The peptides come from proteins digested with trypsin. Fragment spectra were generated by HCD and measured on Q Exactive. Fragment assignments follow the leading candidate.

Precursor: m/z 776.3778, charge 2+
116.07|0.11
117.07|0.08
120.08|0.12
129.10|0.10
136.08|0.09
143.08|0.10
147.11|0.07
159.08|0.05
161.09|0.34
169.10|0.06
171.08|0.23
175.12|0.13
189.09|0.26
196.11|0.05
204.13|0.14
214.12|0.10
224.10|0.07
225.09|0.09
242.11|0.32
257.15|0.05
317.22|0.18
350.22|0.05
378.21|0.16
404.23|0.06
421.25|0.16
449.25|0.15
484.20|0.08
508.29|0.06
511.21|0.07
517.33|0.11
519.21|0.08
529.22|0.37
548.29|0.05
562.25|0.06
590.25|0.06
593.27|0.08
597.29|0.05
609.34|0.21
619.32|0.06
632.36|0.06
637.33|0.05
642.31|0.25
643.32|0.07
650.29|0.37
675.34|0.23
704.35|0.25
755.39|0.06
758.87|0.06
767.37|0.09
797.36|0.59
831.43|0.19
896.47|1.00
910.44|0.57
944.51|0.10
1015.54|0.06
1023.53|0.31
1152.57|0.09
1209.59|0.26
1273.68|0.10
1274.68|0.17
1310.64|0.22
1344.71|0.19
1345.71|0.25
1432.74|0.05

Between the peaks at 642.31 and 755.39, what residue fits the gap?
It works out to 113.08, which fits leucine or isoleucine (L/I) (residue mass 113.08).

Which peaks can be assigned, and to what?
175.12 is y1 +R, 593.27 is y5, 650.29 is y6 +G, 797.36 is y7 +F, 910.44 is y8 +I, 1023.53 is y9 +I, 1152.57 is y10 +E, 1209.59 is y11 +G, 1310.64 is y12 +T, 704.35 is y13++ +P, 242.11 is b2 +[+57.0215]-SP, 529.22 is b5 +TGE, 642.31 is b6 +I, 755.39 is b7 +I, 224.10 is b2-H2O, 511.21 is b5-H2O, 117.07 is a1, 214.12 is a2, 767.37 is precursor-H2O++, 159.08 is internal-TG, 120.08 is imm F

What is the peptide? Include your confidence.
{"[+57.0215]-SPTGEIIFGGETMR": 0.85}

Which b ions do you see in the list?
b2, b5, b6 and b7.

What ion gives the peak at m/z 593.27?
Ion y5 is the peak at m/z 593.27: the last 5 residues (GETMR), charge 1+.

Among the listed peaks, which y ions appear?
y1, y5, y6, y7, y8, y9, y10, y11, y12 and y13.

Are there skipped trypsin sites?
No.